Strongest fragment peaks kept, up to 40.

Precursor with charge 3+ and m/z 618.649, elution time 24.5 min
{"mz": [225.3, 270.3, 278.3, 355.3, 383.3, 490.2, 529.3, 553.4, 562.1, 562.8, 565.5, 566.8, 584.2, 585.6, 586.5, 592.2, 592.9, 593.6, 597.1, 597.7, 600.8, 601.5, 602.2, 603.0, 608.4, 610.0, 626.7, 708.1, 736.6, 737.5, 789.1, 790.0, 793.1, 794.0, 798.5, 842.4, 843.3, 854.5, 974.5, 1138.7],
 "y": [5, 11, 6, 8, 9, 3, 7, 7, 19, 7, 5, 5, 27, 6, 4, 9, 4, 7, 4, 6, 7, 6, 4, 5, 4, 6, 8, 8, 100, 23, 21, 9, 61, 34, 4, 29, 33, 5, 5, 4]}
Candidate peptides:
1. VAVIGYGSQGHAHALN[+0.9840]MK (confidence 85%)
2. VAVIGYGSQ[+0.9840]GHAHALNMK (confidence 10%)
Positional isomers that this scan does not fully resolve.
Chemical formula: C81H128N24O24S
Calculated monoisotopic mass: 1852.9254 Da
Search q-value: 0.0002
Taxon: Eubacterium limosum
Precursor neutral mass: 1852.925 Da
Interpreted peaks (top candidate): 270.3 (b3), 278.3 (y2), 355.3 (a4), 383.3 (b4), 490.2 (y9^2), 529.3 (y15^3), 562.1 (b12-H2O^2 or y16^3), 597.7 (y11^2), 626.7 (y12^2), 708.1 (y13^2), 736.6 (y14^2), 789.1 (b16^2), 793.1 (y15^2), 842.4 (y16^2), 854.5 (b17^2)

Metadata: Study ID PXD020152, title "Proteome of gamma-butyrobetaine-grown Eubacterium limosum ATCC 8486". Sampled organism(s): Eubacterium limosum. Sample details: strain: ATCC 8486; genome: CP019962.1; material: cells; treatment: gamma-butyrobetaine as growth substrate; dose: 50 mM; medium: defined anaerobic low salt medium. Proteolysis: trypsin. Instrument: Orbitrap Fusion. Fragment m/z values are accurate only to about 0.5.